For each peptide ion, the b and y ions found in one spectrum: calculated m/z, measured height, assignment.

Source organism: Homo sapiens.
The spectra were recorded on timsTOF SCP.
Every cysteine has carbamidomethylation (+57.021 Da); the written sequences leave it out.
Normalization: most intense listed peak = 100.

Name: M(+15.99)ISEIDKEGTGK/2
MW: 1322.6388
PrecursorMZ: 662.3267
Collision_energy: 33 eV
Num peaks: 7
261.127 100 b2
477.201 58 b4
619.341 97 y6
734.368 57 y7
847.452 11 y8
1019.471 60 b9
1063.527 58 y10

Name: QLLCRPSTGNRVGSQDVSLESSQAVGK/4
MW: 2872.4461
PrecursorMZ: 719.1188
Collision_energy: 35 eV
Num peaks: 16
374.240 82 y4
502.298 44 y5
589.330 66 y6
642.336 40 b11 2+
676.362 22 y7
720.380 68 b13 2+
746.368 65 y15 2+
805.405 42 y8
885.439 46 b16 2+
918.489 100 y9
934.973 75 b17 2+
956.498 54 b8
978.489 43 b18 2+
1005.521 33 y10
1013.520 53 b9
1035.031 69 b19 2+

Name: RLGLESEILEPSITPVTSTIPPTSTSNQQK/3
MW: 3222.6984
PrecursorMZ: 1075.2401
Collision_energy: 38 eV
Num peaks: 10
275.171 6 y2
544.273 80 y10 2+
600.815 64 y11 2+
769.925 100 b14 2+
843.439 58 y16 2+
898.499 47 b8
1012.549 77 b19 2+
1069.091 62 b20 2+
1087.538 56 y10
1140.626 55 b10

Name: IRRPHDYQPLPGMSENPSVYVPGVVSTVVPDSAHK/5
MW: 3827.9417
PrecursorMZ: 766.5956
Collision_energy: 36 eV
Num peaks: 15
355.209 62 y3
442.241 62 y4
533.781 35 b8 2+
638.849 100 b10 2+
654.321 38 y6
696.878 48 y14 2+
753.389 22 y7
824.922 53 b14 2+
852.457 6 y8
889.444 61 b15 2+
946.465 46 b16 2+
1038.508 44 b18 2+
1040.537 15 y10
1088.042 38 b19 2+
1333.678 6 y26 2+

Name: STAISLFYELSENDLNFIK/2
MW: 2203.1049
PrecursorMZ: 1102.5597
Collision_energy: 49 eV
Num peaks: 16
260.124 60 b3
373.208 57 b4
407.265 65 y3
460.240 60 b5
521.308 59 y4
573.324 77 b6
634.392 67 y5
720.393 100 b7
749.419 13 y6
863.462 43 y7
883.456 17 b8
992.505 63 y8
1012.499 46 b9
1079.537 16 y9
1125.583 49 b10
1192.621 57 y10